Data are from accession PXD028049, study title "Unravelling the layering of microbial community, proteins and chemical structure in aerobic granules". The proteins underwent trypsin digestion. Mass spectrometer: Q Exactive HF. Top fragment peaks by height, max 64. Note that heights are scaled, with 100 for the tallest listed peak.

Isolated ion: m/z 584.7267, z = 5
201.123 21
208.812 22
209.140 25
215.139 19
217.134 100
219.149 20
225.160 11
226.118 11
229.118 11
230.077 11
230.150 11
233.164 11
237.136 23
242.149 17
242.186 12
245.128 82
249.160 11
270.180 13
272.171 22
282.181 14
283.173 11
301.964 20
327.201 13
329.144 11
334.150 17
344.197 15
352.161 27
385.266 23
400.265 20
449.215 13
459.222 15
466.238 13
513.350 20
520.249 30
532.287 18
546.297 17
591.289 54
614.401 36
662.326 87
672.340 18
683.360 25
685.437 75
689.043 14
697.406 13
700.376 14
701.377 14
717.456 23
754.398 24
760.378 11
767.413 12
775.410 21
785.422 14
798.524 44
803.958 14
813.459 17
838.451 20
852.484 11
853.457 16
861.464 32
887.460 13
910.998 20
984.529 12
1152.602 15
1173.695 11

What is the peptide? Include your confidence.
HVDPAAAIQQGKVESSKDFLIATLKPR
Confidence in the match: 0.99

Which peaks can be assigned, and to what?
a2 209.140, b2 237.136, y2 272.171, internal-AAAI 327.201, b3-H2O 334.150, b3 352.161, y3 400.265, b4 449.215, y4 513.350, b5 520.249, b6 591.289, y5 614.401, b7 662.326, y6 685.437, b8 775.410, y7 798.524, y15²⁺ 852.484, y10 1173.695

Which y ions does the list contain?
y2, y3, y4, y5, y6, y7, y10 and y15.

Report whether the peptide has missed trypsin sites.
2 found, after K12 and K17.

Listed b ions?
b2, b3, b4, b5, b6, b7 and b8.